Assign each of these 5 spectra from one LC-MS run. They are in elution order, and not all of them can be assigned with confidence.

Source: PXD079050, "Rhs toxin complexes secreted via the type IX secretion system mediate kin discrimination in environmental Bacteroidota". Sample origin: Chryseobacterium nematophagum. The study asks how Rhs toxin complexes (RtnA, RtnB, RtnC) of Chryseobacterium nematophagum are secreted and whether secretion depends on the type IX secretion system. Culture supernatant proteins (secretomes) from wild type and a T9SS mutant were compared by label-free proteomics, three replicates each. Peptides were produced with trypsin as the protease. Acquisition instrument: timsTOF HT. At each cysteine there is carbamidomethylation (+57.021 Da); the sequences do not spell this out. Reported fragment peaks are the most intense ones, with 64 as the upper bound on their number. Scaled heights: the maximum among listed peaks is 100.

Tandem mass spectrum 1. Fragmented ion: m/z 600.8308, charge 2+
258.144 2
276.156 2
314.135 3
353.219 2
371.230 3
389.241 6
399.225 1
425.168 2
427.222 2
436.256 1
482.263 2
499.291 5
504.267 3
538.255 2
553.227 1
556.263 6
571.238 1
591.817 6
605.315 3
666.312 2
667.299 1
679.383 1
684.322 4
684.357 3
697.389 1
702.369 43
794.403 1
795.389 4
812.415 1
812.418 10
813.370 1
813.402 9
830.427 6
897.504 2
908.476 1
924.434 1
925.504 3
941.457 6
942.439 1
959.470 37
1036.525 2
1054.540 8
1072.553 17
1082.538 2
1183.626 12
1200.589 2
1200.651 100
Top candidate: none found

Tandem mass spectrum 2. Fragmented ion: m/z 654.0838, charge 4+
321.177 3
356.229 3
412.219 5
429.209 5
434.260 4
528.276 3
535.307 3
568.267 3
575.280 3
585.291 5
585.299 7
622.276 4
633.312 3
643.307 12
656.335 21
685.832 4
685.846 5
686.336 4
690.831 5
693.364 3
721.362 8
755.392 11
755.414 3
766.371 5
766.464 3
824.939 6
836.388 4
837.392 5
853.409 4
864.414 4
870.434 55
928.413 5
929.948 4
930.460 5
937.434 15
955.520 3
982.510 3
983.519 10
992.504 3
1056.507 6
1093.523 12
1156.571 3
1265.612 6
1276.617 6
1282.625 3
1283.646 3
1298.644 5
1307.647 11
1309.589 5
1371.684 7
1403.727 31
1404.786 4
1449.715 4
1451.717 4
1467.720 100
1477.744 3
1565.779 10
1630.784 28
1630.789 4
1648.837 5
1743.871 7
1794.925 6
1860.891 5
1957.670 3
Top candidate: NLKNDAVDIYPSQVKDM[+15.9949]MTISSK
Posterior probability: 0.50
Runners-up: NLKNDAVDIYPSQVKDMM[+15.9949]TISSK (confidence 0.45)
Too few site-determining ions to place the modification firmly.
Assigned peaks (top candidate): 1467.72 is y13 | 870.43 is b8 | 1403.73 is y13-CH4SO | 1630.78 is y14 | 656.34 is b6 | 983.52 is b9 | 1743.87 is y15 | 585.30 is b5 | 1265.61 is y11-H2O | 1056.51 is y9 | 928.41 is y8 | 429.21 is internal-KNDA | 412.22 is internal-PSQV | 1449.72 is y13-H2O | 686.34 is y12²⁺ M+1 | 864.41 is y8-CH4SO | 434.26 is y4 | 685.83 is y12²⁺ | 929.95 is y16²⁺ | 853.41 is b8-NH3 | 1283.65 is y11 | 321.18 is y3 | 992.50 is y9-CH4SO | 755.41 is b7 | 356.23 is b3 | 955.52 is a9 | 535.31 is y5 | 568.27 is b5-NH3 | 633.31 is y11-H2O²⁺

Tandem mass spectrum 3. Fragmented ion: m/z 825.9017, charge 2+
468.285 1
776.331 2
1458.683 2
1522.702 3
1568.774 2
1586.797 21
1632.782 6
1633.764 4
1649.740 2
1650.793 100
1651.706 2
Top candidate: KPIEFM[+15.9949]IYFM[+15.9949]DGK
Posterior probability: 0.90
Assigned peaks: 1650.79 is precursor | 1522.70 is y12 | 776.33 is y6 | 468.29 is b4

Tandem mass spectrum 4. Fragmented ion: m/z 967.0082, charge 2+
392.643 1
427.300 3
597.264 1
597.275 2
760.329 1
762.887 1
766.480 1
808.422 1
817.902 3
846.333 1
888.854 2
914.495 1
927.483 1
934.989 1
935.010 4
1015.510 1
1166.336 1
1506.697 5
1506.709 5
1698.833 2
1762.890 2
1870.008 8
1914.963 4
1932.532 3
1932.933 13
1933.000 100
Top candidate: GIKKPIEFM[+15.9949]IYFMDGK
Posterior probability: 0.90
Assigned peaks: 1933.00 is precursor | 1506.70 is y12 | 817.90 is y13²⁺ | 427.30 is b4 | 1762.89 is y14 | 597.28 is y5 | 760.33 is y6 | 766.48 is b7

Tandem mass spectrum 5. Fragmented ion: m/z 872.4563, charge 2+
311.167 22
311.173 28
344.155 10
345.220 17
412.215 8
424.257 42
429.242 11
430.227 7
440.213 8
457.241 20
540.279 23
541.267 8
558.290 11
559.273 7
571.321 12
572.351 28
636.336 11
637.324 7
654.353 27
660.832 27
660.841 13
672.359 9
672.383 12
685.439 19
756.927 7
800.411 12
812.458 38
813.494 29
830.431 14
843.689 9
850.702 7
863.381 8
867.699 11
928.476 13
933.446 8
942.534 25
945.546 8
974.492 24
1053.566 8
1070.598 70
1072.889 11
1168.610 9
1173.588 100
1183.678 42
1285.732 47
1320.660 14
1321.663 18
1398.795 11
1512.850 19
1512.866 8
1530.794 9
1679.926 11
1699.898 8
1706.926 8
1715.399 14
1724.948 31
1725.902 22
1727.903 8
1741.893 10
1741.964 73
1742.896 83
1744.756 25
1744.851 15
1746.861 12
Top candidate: not identified
A peptide near this m/z would explain some peaks: TQNLTIQEQLNIGIR (2+), giving 344.16 is b3 | 457.24 is b4 | 558.29 is b5 | 572.35 is y5 | 685.44 is y6 | 813.49 is y7 | 928.48 is b8 | 942.53 is y8 | 1070.60 is y9 | 1183.68 is y10